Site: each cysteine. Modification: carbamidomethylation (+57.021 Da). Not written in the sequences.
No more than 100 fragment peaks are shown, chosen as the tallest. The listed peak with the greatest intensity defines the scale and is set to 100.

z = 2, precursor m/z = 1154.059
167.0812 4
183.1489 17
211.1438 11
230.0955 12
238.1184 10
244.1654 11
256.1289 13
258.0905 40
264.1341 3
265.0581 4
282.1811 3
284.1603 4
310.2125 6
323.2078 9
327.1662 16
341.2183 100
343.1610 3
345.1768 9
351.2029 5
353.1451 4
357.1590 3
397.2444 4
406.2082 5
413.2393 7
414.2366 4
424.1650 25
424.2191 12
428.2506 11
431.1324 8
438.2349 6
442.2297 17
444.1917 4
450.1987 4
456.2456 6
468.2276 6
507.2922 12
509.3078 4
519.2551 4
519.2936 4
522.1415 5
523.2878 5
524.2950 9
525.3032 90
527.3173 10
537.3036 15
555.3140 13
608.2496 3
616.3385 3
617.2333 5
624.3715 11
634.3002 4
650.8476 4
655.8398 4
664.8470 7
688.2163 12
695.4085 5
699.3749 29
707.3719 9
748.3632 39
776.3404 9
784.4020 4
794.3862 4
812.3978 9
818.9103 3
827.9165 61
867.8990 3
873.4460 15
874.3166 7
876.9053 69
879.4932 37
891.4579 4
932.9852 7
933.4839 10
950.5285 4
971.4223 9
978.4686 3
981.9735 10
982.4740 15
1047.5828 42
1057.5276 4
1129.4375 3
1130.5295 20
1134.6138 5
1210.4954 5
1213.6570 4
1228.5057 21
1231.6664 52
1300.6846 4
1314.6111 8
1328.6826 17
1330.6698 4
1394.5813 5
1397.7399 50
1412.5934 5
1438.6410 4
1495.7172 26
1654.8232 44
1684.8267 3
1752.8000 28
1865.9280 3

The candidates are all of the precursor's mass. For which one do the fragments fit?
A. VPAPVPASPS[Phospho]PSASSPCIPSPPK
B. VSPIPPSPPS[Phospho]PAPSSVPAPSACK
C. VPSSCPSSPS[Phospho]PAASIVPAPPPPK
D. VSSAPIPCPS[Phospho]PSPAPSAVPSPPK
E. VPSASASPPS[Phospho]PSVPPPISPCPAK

D fits best. Match counts for b and y ions: 6 for A, 2 for B, 4 for C, 22 for D and 6 for E.

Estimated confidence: 0.99
Peak labels:
183.15 internal PI-CO
211.14 internal PI
230.10 internal PC-CO
244.17 y2
256.13 b3-H2O
258.09 internal PC
265.06 internal PS[Phospho]
282.18 internal API
284.16 internal VPS
323.21 y3-H2O
327.17 b4-H2O
341.22 y3
343.16 internal SSAP
345.18 b4
414.24 a5
424.22 b5-H2O
428.25 y4
442.23 b5
468.23 internal PIPC
507.29 y5-H2O
522.14 internal PCPS[Phospho]
523.29 internal PAPSAV
524.30 y11++
525.30 y5
527.32 a6
537.30 b6-H2O
555.31 b6
616.34 y13++
617.23 internal PS[Phospho]PSPA
624.37 y6
650.85 y14-H3PO4++
695.41 y7
699.37 y15-H3PO4++
748.36 y15++
784.40 a8
794.39 b8-H2O
812.40 b8
827.92 y17-H3PO4++
867.90 y17-H2O++
876.91 y17++
879.49 y9
932.99 y19-H3PO4++
933.48 y19-H3PO4++ iso1
950.53 y10
978.47 b10-H3PO4
981.97 y19++
982.47 y19++ iso1
1047.58 y11
1134.61 y12
1213.66 y13-H2O
1231.67 y13
1300.68 y14-H3PO4
1397.74 y15-H3PO4
1495.72 y15
1654.82 y17-H3PO4
1684.83 b18-H3PO4
1752.80 y17